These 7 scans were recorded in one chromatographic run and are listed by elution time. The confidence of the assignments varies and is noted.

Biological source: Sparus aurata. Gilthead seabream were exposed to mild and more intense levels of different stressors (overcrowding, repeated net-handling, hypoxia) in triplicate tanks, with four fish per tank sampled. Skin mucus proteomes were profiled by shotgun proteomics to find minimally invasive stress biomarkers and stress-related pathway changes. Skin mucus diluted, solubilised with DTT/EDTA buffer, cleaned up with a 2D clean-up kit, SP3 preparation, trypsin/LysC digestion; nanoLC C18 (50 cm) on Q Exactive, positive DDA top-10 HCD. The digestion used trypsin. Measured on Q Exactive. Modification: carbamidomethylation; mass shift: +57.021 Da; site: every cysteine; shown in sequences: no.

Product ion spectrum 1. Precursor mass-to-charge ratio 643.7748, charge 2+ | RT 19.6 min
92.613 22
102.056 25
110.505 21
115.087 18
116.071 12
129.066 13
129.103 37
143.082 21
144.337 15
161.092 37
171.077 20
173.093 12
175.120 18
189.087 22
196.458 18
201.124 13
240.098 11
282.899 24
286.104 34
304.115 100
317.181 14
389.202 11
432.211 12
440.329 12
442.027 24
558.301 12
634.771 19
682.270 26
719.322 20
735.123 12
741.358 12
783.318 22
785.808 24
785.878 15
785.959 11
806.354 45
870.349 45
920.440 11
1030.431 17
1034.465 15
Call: TSDISTADDSM[Oxidation]K (confidence 90%)
Modified residues: oxidation on M11
Precursor error: +0.5 ppm
Share of listed intensity explained: 54%
Fragment assignments: y1-18 129.103; a2 161.092; b2-18 171.077; b2 189.087; b3-18 286.104; b3 304.115; y3-64 317.181; y4-64 432.211; precursor-18^2 634.771; y6 682.270; y7-64 719.322; y7 783.318; y8-64 806.354; y8 870.349; y10-64 1034.465

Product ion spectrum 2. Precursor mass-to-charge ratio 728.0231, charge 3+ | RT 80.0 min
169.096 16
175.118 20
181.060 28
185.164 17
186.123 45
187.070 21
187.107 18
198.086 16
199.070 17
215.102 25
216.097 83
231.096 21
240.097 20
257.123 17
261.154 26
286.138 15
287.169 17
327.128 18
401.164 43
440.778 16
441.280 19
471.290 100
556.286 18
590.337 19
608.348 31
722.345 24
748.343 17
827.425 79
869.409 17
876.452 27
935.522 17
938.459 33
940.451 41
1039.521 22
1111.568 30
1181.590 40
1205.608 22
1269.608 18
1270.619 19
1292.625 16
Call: SQQGASSNLQDMDVIHPLNK (confidence 90%)
Modified residues: none
Precursor error: -0.4 ppm
Share of listed intensity explained: 36%
Fragment assignments: b2-18 198.086; b2-17 199.070; b2 216.097; QGA internal 257.123; y2 261.154; b3-17 327.128; y4 471.290; y5 608.348; precursor-17^3 722.345; y8 935.522; y10 1181.590; y11-17 1292.625

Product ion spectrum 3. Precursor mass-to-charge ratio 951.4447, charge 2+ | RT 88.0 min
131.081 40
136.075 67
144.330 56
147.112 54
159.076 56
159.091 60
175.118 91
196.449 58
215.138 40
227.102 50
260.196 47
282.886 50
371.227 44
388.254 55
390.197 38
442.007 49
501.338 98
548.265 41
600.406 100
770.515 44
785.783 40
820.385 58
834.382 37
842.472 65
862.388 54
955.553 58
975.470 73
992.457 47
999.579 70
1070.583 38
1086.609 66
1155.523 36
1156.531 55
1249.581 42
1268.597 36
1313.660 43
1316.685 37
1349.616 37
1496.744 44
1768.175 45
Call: WEESGPQIIDQSEEVR (confidence 90%)
Modified residues: none
Precursor error: -2.9 ppm
Share of listed intensity explained: 17%
Fragment assignments: immonium W 159.091; y1 175.118; y7 862.388; y8 975.470; b10 1155.523; y11 1313.660

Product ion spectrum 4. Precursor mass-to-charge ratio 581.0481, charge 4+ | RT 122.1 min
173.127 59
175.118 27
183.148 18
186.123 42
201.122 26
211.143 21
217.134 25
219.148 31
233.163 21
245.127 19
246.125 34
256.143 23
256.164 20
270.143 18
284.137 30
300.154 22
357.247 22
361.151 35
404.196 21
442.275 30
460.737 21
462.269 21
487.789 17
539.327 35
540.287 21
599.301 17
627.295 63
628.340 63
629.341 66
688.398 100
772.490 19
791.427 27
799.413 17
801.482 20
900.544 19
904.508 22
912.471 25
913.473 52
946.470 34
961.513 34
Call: GREFHPTLMIDENGVHELVK (confidence 60%)
Fragment assignments: b7-18^2 404.196; b8-18^2 460.737; a5 599.301; b5 627.295; y14^2 799.413

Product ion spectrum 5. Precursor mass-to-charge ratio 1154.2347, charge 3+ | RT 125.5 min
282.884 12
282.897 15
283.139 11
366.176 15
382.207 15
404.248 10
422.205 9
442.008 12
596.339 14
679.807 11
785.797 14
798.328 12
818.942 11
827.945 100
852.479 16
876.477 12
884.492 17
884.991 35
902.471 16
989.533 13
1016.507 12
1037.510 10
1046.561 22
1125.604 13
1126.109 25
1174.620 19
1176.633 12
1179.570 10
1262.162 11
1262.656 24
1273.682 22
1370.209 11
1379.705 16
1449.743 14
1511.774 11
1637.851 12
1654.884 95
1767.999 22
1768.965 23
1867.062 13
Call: SLM[Oxidation]GCGTSQGDTPANTVLPNGLVQGHAYTITGVK (confidence 90%)
Modified residues: oxidation on M3
Precursor error: +1.7 ppm
Share of listed intensity explained: 65%
Fragment assignments: PAN internal 283.139; LPNG internal 382.207; y4 404.248; PANTVL internal 596.339; y16-18^2 818.942; y16^2 827.945; y8 852.479; y17^2 884.492; y17^2 13C 884.991; y9 989.533; y10 1046.561; y22^2 1125.604; y22^2 13C 1126.109; y11 1174.620; y25^2 1262.162; y25^2 13C 1262.656; y12 1273.682; y16-17 1637.851; y16 1654.884; y18 1867.062

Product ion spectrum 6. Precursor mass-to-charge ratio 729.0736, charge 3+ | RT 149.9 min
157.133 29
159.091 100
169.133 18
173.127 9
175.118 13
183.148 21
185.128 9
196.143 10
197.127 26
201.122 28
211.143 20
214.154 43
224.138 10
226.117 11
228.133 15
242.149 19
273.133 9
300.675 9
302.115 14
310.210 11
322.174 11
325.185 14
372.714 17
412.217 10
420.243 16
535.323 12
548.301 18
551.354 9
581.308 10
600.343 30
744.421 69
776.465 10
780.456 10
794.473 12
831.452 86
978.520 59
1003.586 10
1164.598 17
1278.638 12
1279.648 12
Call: QLPLVGSVLNWFSPVQSSVK (confidence 99%)
Modified residues: none
Precursor error: +2.1 ppm
Share of listed intensity explained: 77%
Fragment assignments: immonium W 159.091; PV-28 internal 169.133; LP-28 internal 183.148; PV internal 197.127; LP internal 211.143; a2 214.154; b2-18 224.138; LN internal 228.133; b2 242.149; PLV internal 310.210; b3-17 322.174; PVQ internal 325.185; y7^2 372.714; SPVQ internal 412.217; y4 420.243; y5 548.301; b5 551.354; y7 744.421; b8-18 776.465; b8 794.473; y8 831.452; y9 978.520; b10-18 1003.586; y10 1164.598; y11 1278.638; y11 13C 1279.648

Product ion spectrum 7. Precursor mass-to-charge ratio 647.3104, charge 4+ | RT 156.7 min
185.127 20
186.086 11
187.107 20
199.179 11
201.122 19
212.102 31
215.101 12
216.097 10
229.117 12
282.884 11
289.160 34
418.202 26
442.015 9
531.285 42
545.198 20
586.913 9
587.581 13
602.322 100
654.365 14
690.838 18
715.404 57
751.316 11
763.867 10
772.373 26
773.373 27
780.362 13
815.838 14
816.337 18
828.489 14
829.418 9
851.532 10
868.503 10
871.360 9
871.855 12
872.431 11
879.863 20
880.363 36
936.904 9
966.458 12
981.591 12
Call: SNM[Oxidation]SDLGQSLYAM[Oxidation]AEQLIALENR (confidence 90%)
Modified residues: oxidation on M3 and oxidation on M13
Precursor error: +0.9 ppm
Share of listed intensity explained: 35%
Fragment assignments: y2 289.160; y3 418.202; y4 531.285; y5 602.322; y6 715.404; y7 828.489